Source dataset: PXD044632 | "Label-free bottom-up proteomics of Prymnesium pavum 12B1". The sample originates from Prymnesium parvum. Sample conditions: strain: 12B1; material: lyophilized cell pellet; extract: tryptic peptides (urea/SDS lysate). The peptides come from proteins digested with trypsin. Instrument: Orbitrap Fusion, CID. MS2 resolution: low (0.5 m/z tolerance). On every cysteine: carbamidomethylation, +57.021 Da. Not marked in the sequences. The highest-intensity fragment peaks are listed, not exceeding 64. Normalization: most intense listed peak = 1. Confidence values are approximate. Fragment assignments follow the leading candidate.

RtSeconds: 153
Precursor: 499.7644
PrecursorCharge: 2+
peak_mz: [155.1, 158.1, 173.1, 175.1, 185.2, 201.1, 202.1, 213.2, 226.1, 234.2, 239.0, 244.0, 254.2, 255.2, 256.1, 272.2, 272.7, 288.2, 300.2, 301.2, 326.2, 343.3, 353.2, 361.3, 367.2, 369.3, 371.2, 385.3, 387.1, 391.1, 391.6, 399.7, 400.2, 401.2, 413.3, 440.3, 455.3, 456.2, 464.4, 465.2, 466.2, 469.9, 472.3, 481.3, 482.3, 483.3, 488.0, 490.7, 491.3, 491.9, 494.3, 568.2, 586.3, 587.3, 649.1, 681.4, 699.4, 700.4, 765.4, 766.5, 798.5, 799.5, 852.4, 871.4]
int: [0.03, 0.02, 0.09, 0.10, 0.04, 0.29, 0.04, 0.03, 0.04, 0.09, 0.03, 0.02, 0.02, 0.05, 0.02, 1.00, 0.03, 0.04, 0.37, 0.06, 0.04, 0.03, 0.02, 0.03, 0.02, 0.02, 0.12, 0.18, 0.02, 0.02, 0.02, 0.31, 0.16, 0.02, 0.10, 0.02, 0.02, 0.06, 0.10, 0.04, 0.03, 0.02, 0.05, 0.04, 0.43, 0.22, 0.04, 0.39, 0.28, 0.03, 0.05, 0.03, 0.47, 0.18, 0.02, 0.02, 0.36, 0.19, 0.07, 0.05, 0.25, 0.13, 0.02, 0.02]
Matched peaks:
y2 234.2
y3 371.2
y5 586.3
y6 699.4
y7 798.5
y7²⁺ 399.7
y8²⁺ 464.4
b2 201.1
b3 300.2
b4 413.3
b7 765.4
b8 852.4
y3-H2O 353.2
y4-H2O 481.3
y5-H2O 568.2
y6-H2O 681.4
a2 173.1
a3 272.2
a5 472.3
b5-H2O or y4-NH3 482.3
parent-H2O²⁺ 490.7
y5 M+1 587.3
y6 M+1 700.4
y7 M+1 799.5
Peptide call: AEVISQHSK 0.99
Elemental formula: C42H71N13O15 | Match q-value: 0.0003 | Protein: EF-hand domain-containing protein (AB1Y20_003439, A0AB34JBP1) | Order taken from the database: S5-Q6